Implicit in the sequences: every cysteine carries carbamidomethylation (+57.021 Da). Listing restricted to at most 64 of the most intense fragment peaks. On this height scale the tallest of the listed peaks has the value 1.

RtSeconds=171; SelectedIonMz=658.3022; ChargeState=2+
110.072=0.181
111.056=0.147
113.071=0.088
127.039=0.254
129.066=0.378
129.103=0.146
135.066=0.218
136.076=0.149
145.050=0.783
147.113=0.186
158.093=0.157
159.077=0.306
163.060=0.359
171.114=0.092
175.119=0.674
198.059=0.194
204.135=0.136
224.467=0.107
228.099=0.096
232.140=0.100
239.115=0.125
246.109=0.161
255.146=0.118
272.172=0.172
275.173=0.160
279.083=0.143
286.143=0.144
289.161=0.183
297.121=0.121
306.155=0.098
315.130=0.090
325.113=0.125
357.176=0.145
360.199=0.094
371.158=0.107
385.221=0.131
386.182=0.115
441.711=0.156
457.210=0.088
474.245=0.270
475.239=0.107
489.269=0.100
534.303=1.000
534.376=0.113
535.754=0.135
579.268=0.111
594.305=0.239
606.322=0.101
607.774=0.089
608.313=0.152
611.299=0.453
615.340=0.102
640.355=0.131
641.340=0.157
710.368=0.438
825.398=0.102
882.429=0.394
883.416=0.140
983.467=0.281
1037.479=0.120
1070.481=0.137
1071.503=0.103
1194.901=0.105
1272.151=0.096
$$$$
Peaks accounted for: {"y1+ +R": 175.12, "y2+ +G": 232.14, "y3+ +G": 289.16, "y4+ +A": 360.20, "y5+ +N": 474.25, "y6+ +H": 611.30, "y7+ +V": 710.37, "y8+ +D": 825.40, "y9+ +G": 882.43, "y9++": 441.71, "y10+ +T": 983.47, "y11+ +S": 1070.48, "y11++": 535.75, "y12++ +S": 579.27, "y13++ +G": 607.77, "b2+ +TG": 159.08, "b3+ +S": 246.11, "y1-NH3+": 158.09, "y5-NH3+": 457.21, "b3-H2O+": 228.10, "b4-H2O+": 315.13, "Imm-H": 110.07}
Proposed peptide: TGSSTGDVHNAGGR
Confidence: very high, 99%
Elemental formula: C50H82N20O22; Theoretical neutral mass: 1314.5913 Da; Mass error: -1.1 ppm; Protein: 1,3-beta-glucan synthase (CHLRE_03g198200v5, A0A2K3DYT3); Protein's organism: Chlamydomonas reinhardtii

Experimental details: The biological material was derived from Chlamydomonas reinhardtii. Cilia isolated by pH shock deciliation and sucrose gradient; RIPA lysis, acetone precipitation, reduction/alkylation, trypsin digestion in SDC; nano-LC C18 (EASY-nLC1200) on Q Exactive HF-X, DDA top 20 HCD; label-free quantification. Sample details: strain: 21gr (CC-1690, mt+); genotype: wild type; material: cilia. The digesting enzyme was trypsin. The method of fragmentation was HCD.